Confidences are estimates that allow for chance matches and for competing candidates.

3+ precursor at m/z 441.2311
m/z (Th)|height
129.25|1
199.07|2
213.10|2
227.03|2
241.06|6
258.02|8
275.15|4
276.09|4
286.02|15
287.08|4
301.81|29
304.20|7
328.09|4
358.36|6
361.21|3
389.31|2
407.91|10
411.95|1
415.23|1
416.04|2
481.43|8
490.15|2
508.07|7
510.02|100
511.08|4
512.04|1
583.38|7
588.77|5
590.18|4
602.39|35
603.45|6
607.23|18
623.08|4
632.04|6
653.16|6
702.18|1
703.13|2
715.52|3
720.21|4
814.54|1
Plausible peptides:
* [Acetyl]-NFGFVIPDDKK, 0.80
Identified fragments: 275.15 is y2, 276.09 is a2, 286.02 is b2-H2O, 301.81 is y5++, 358.36 is y6++, 361.21 is b3, 407.91 is y7++, 481.43 is y8++, 508.07 is b4, 510.02 is y9++, 583.38 is y10++, 590.18 is b5-NH3, 602.39 is y5, 603.45 is y5 isotope, 607.23 is b5, 715.52 is y6, 720.21 is b6

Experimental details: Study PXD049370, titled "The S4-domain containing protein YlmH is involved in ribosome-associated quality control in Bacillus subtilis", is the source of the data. The sample is from Bacillus subtilis subsp. subtilis str. 168. The sample: strain: 168; material: cells; medium: LB; extract: anti-FLAG affinity pull-down, in-gel tryptic digest. The peptides result from digestion with trypsin. Which instrument? Q Exactive Plus. Low-resolution MS/MS; allow 0.5 m/z on fragment masses.